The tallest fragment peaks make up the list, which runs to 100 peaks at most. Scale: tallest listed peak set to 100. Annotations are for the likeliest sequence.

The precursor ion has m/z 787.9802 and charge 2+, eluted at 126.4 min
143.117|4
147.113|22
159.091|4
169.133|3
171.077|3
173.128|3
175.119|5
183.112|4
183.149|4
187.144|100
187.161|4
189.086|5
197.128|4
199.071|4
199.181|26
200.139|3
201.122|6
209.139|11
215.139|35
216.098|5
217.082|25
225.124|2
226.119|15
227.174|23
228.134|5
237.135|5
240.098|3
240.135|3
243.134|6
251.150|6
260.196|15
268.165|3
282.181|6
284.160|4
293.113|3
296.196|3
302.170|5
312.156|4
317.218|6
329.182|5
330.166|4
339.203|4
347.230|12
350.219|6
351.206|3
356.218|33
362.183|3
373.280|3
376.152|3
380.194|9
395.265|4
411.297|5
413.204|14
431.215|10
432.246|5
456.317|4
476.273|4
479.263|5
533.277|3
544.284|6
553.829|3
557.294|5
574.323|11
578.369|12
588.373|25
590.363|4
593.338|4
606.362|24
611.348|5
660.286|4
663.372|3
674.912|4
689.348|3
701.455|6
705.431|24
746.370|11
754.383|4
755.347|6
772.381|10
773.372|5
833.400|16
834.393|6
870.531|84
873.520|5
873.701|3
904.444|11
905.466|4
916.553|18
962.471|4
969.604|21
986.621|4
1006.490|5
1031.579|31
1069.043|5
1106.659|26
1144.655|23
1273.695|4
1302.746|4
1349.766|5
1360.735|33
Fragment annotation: 870.53 [y8], 356.22 [b3], 199.18 [a2], 1106.66 [y10], 705.43 [b6], 606.36 [b5], 227.17 [b2], 147.11 [y1], 969.60 [y9], 260.20 [y2], 347.23 [y3], 578.37 [a5], 380.19 [int EIH], 350.22 [int IHV], 282.18 [int PAI], 873.52 [b8], 479.26 [int EIHV], 476.27 [y4], 330.17 [int LES], 395.27 [int PAIL], 312.16 [int LES-18], 553.83 [y10^2], 362.18 [int EIH-18], 268.17 [int VPA]
Proposed sequence: IIEIHVPAILESLK (0.99)
Modifications: none
Monoisotopic mass: 1573.9443 Da
Precursor mass error: +1.0 ppm
Cleavages seen: 10 of 13
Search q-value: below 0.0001
Stretches of unproven order: P7-A8
Probable second peptide in the scan: TISEIDSQISQLIK [z=2] - 215.14 [b2], 302.17 [b3], 373.28 [y3], 431.22 [b4], 588.37 [y5], 701.46 [y6], 916.55 [y8], 1031.58 [y9], 1144.66 [y10], 1273.70 [y11], 1360.74 [y12]

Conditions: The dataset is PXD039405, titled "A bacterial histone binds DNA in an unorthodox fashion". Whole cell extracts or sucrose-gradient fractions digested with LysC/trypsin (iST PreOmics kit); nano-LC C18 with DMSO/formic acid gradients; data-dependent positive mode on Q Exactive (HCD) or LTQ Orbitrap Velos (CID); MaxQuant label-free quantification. Conditions of this sample: organism: Bdellovibrio bacteriovorus; material: cells; extract: whole cell extract; method: Q Exactive, HCD, 120 min gradient. Digestion of the proteins employed trypsin. Peptides were fragmented with HCD.